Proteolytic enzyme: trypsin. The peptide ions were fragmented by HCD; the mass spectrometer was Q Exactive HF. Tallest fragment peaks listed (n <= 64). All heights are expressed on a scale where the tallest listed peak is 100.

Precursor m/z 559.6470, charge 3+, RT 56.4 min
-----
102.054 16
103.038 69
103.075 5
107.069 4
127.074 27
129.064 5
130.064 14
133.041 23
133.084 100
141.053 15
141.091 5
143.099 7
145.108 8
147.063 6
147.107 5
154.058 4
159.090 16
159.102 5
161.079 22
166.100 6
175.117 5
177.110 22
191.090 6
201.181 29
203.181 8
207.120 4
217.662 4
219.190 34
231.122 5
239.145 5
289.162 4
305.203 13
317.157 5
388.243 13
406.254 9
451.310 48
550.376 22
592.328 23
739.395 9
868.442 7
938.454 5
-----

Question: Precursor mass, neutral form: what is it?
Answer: 1675.919 Da, from (m/z − 1.00728) × 3.

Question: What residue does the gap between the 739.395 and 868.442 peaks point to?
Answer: The interval measures 129.047 and matches glutamate (E), residue mass 129.043.

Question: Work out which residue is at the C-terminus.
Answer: The residue is lysine (K).

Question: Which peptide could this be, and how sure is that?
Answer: (itraq8)-TWFEC(cam)VVK(itraq8)
Confidence: 99%

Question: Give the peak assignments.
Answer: y1 = 451.310, b2 = 592.328, C(cam) immonium = 133.041, y2 = 550.376, W immonium = 159.090, E immonium = 102.054, b1 = 406.254, b3 = 739.395, b4 = 868.442

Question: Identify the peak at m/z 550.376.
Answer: The peak at m/z 550.376 is assigned to y2, which represents the last 2 residues (VK), charge 1+.